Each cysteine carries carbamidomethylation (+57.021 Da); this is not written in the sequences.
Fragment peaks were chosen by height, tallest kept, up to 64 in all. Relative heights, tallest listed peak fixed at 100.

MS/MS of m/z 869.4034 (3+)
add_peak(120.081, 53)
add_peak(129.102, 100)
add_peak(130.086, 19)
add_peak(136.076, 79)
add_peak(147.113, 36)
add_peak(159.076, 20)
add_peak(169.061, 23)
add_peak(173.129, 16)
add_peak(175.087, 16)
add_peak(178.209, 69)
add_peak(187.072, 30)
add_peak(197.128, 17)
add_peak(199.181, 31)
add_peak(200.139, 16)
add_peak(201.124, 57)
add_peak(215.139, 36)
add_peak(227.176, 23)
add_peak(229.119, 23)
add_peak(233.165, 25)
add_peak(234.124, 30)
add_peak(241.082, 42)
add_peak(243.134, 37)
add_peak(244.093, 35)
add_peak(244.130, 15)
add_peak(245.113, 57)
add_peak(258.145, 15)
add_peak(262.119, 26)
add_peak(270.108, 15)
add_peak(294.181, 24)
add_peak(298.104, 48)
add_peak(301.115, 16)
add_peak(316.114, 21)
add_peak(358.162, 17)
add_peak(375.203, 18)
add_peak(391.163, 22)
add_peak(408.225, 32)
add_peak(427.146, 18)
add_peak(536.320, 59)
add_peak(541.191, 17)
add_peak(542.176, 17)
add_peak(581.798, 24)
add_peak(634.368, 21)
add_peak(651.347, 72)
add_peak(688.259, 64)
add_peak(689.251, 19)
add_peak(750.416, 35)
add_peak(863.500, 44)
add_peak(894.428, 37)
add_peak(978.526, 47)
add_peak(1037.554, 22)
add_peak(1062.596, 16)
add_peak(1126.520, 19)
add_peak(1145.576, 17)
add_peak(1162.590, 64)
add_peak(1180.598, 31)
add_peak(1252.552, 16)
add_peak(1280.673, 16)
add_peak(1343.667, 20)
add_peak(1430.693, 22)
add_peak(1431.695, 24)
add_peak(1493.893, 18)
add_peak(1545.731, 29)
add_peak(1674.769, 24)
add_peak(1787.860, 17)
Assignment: EGEENFILEDSYW[Oxidation]DLVDKNFK, 0.99
Formula: C118H168N26O41
Share of listed intensity explained: 77%
Bonds covered: 16 of 20
Order not fixed by the main ion series: E1-G2, E4-I7
Annotated peaks: F immonium = 120.08 | y1-H2O = 129.10 | y1-NH3 = 130.09 | Y immonium = 136.08 | y1 = 147.11 | a2 = 159.08 | b2-H2O = 169.06 | b2 = 187.07 | internal IL-CO = 199.18 | internal DL-CO = 201.12 | internal LE-CO = 215.14 | internal IL = 227.18 | internal DL = 229.12 | internal NF-CO = 234.12 | internal LE = 243.13 | internal EN = 244.09 | internal DK = 244.13 | internal NF = 262.12 | y2 = 294.18 | b3-H2O = 298.10 | b3 = 316.11 | internal LED = 358.16 | internal NFI = 375.20 | internal ENF = 391.16 | y3 = 408.23 | b4-H2O = 427.15 | y4 = 536.32 | b5-H2O = 541.19 | b5-NH3 = 542.18 | y9-H2O++ = 581.80 | y5 = 651.35 | b6-H2O = 688.26 | b6-H2O isotope = 689.25 | y6 = 750.42 | y7 = 863.50 | y14++ = 894.43 | y8 = 978.53 | y9-H2O = 1162.59 | y9 = 1180.60 | y10 = 1343.67 | y11 = 1430.69 | y11 isotope = 1431.70 | y12 = 1545.73 | y13 = 1674.77 | y14 = 1787.86

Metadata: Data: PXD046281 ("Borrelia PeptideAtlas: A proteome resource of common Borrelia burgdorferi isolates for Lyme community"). The sample was sourced from Borreliella burgdorferi. Sample conditions: run type: fraction series; strain: B31-5A4; extract: total proteome, high pH reversed-phase fractionation; fraction: fraction 14.